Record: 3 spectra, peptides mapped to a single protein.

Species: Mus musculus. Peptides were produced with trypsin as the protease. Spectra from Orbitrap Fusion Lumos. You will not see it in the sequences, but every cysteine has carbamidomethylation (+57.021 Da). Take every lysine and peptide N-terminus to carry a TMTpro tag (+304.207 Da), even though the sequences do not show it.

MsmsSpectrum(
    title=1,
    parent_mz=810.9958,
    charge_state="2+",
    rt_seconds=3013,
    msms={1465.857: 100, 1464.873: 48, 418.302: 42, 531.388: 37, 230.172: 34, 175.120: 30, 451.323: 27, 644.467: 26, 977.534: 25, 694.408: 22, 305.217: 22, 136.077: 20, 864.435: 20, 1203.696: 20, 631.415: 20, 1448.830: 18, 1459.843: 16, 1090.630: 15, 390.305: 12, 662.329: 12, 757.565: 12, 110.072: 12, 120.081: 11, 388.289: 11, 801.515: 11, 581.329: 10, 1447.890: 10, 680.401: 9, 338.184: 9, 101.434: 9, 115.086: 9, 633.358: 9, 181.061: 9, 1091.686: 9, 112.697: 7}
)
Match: LLILGGANINYR (very strong)
Fragment annotation: 418.30 [b1+], 531.39 [b2+], 175.12 [y1+], 644.47 [b3+], 977.53 [y9+], 305.22 [cleaved tag], 136.08 [Y immonium], 864.44 [y8+], 1203.70 [y11+], 1090.63 [y10+], 390.31 [a1+], 662.33 [y5-NH3+], 757.57 [b4+], 338.18 [y2+]

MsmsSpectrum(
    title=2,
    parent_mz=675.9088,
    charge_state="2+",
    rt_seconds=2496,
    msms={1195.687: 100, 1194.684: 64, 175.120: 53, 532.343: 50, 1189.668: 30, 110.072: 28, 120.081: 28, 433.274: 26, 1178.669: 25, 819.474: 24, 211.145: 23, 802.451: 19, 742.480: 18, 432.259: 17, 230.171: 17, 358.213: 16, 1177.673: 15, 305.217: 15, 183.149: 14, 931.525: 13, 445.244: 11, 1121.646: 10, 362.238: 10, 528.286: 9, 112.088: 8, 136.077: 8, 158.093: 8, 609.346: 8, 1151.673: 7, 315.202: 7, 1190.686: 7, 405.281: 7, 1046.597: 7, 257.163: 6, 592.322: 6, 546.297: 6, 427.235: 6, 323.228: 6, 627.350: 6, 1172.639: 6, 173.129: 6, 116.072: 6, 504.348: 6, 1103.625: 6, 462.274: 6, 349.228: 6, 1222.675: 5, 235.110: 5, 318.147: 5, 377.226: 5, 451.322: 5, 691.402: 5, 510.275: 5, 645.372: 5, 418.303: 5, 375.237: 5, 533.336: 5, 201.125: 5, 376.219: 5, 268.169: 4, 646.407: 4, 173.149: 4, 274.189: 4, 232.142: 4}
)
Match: GAVPLFSTVR (very strong)
Fragment annotation: 175.12 [y1+], 532.34 [b3+], 120.08 [F immonium], 433.27 [b2+], 819.47 [y7+], 802.45 [y7-NH3+], 742.48 [b5+], 358.21 [y3-NH3+], 305.22 [cleaved tag], 445.24 [y4-NH3+], 362.24 [b1+], 112.09 [R-NH3 immonium], 158.09 [y1-NH3+], 609.35 [y5+], 405.28 [a2+], 257.16 [y2-NH3+], 546.30 [int(PLFST)], 504.35 [a3+], 462.27 [y4+], 375.24 [y3+], 268.17 [int(AVP)], 274.19 [y2+]

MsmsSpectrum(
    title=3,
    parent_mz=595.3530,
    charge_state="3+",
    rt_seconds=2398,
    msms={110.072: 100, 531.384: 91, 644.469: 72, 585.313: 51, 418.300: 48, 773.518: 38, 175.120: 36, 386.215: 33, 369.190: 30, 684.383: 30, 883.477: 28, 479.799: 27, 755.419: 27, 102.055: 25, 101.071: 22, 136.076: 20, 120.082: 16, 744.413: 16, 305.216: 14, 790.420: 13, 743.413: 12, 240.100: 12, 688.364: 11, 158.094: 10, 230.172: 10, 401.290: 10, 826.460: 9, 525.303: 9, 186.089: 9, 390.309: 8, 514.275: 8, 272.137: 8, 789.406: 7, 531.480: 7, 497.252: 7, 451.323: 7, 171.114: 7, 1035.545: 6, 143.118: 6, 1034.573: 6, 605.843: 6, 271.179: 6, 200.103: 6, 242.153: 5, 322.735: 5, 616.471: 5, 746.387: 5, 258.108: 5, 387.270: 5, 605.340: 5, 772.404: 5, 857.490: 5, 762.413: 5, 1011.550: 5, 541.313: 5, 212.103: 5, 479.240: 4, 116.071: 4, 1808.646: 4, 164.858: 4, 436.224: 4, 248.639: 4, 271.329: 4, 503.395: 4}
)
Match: LLLEQGAAVAQPNR (very strong)
Fragment annotation: 531.38 [b2+], 644.47 [b3+], 585.31 [y5+], 418.30 [b1+], 773.52 [b4+], 175.12 [y1+], 386.22 [y3+], 369.19 [y3-NH3+], 684.38 [y6+], 883.48 [y9+], 755.42 [y7+], 102.06 [E immonium], 101.07 [Q immonium], 305.22 [cleaved tag], 240.10 [int(EQ-H2O)], 158.09 [y1-NH3+], 826.46 [y8+], 186.09 [int(QG)], 390.31 [a1+], 514.28 [y4+], 272.14 [y2-NH3+], 497.25 [y4-NH3+], 171.11 [int(AV)], 143.12 [int(AV-CO)], 200.10 [int(AQ)], 242.15 [int(AAV)], 616.47 [a3+], 258.11 [int(EQ)], 212.10 [int(PN)], 503.40 [a2+]

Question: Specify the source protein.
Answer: Protein TANC2 (Tanc2, A2A690).